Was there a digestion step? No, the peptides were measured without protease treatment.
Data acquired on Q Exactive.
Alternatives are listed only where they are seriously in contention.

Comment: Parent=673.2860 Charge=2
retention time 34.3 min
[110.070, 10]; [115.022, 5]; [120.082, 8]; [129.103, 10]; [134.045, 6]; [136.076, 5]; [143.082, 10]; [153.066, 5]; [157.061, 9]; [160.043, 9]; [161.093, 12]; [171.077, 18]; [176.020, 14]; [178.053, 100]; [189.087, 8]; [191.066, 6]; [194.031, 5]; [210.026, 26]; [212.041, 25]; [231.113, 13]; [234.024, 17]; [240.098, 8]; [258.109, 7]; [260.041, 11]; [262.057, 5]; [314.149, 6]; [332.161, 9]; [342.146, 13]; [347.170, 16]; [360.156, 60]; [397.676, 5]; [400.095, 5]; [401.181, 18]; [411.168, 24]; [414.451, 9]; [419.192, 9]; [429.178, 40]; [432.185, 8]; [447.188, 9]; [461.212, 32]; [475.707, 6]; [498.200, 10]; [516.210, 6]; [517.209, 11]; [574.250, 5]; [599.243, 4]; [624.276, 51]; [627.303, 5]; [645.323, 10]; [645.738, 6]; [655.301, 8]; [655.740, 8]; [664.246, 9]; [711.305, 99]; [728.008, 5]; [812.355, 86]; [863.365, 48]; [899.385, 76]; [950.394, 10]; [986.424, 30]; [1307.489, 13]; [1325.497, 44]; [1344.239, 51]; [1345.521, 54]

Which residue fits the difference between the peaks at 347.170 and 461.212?
That is a gap of 114.042, so it matches asparagine (N) (residue mass 114.043).

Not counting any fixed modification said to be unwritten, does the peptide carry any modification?
Yes, namely cyclisation to pyroglutamate on the N-terminus.

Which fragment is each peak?
120.082 F immonium, 134.045 y1, 136.076 Y immonium, 161.093 int. TS-CO, 171.077 int. TS-H2O, 189.087 int. TS, 191.066 y2, 231.113 a2, 332.161 a3, 342.146 b3-H2O, 347.170 y3, 360.156 b3, 397.676 y7-H2O(2+), 419.192 a4, 429.178 b4-H2O, 447.188 b4, 461.212 y4, 516.210 b5-H2O, 624.276 y5, 711.305 y6, 812.355 y7, 899.385 y8, 986.424 y9

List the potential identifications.
[-17.0265]-QFTSSTSYNRGD - 0.99

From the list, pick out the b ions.
b3 and b4.

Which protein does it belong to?
Fibrinogen alpha chain (FGA, P02671), residues 582 to 593.

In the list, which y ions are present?
y1, y2, y3, y4, y5, y6, y7, y8 and y9.